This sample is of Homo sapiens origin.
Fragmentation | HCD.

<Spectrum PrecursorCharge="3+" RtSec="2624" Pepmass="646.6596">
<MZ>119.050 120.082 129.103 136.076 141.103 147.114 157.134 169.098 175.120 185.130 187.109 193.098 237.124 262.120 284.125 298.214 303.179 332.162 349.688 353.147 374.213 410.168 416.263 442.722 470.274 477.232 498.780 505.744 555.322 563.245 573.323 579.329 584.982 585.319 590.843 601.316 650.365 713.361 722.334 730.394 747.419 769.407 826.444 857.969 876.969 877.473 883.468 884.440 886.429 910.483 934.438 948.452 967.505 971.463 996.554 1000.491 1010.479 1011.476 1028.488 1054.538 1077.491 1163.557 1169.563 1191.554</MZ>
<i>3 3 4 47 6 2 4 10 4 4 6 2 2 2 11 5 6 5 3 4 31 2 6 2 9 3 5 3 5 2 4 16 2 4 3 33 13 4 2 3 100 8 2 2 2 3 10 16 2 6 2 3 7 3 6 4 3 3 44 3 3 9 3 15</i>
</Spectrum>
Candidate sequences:
  RLAEMPADSGYPAYLGAR [0.99]
Mods: none
Chemical formula: C85H132N24O26S
Monoisotopic mass: 1936.9465 Da
Bond coverage: 13 of 17
Protein match: V-type proton ATPase catalytic subunit A (ATP6V1A, P38606)
Species: Homo sapiens
Order not shown by the fragments: R1-E4, G16-A17
Ion assignments: 136.076 immonium Y, 141.103 int PA-CO, 157.134 int LA-CO, 169.098 int PA, 175.120 y1, 185.130 int LA, 284.125 int PAD, 303.179 y3, 332.162 int YPA, 349.688 b6²⁺, 374.213 y7²⁺, 416.263 y4, 442.722 b8²⁺, 470.274 b4, 477.232 b9-H2O²⁺, 505.744 b10-H2O²⁺, 573.323 a5, 579.329 y5, 601.316 b5, 650.365 y6, 730.394 y7-NH3, 747.419 y7, 769.407 b7, 884.440 b8, 910.483 y8, 967.505 y9, 971.463 b9, 1000.491 a10, 1010.479 b10-H2O, 1011.476 b10-H2O 13C, 1028.488 b10, 1054.538 y10, 1163.557 a11, 1169.563 y11, 1191.554 b11